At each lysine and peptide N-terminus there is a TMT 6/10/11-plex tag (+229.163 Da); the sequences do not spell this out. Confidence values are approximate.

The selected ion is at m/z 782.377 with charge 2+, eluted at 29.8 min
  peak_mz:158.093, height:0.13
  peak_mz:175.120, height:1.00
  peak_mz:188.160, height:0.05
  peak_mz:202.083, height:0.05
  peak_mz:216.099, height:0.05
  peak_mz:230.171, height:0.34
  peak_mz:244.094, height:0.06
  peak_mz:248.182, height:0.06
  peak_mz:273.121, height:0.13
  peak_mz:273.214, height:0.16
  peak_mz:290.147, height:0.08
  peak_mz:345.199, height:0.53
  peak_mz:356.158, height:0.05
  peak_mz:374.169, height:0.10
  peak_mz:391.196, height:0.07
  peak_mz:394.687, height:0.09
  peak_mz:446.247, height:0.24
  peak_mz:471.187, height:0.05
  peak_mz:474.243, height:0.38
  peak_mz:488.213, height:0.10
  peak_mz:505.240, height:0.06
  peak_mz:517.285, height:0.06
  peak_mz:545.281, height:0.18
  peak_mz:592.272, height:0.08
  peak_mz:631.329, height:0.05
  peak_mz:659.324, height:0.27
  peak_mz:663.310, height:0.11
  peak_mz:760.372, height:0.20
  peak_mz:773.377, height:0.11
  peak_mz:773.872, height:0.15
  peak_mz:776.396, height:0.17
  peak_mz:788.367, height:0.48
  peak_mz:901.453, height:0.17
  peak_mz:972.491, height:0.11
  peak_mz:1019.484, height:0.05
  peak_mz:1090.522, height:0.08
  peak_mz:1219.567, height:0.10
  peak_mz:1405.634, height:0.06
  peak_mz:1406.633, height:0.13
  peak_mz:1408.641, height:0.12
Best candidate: DEANELASNTDR
Conf.: confident, 99%
Close rivals: none
Monoisotopic mass: 1562.7375 Da; Share of listed intensity explained: 88%; Bond coverage: 11 of 11; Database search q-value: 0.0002; Precursor neutral mass: 1562.739 Da
Fragment matches: 175.120: y1; 290.147: y2; 391.196: y3; 505.240: y4; 592.272: y5; 663.310: y6; 776.396: y7; 1019.484: y9; 1090.522: y10; 1219.567: y11; 345.199: b1; 474.243: b2; 545.281: b3; 659.324: b4; 788.367: b5; 901.453: b6; 972.491: b7; 158.093: y1-NH3; 273.121: y2-NH3; 374.169: y3-NH3; 488.213: y4-NH3; 446.247: a2; 517.285: a3; 631.329: a4; 760.372: a5; 773.377: prec-H2O^2+; 773.872: prec-NH3^2+; 202.083: int(SN); 216.099: int(NT); 244.094: int(NE); 230.171: tag ion

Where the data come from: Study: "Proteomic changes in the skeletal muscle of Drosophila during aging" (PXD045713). The specimen is from Drosophila melanogaster. Sample details: run type: fraction series; strain: w1118; material: thorax (skeletal muscle), male; mixed conditions: age 1 week and 8 weeks; fraction: 13. The protease used was trypsin. For these measurements the instrument was Orbitrap Fusion and fragmentation was done by HCD.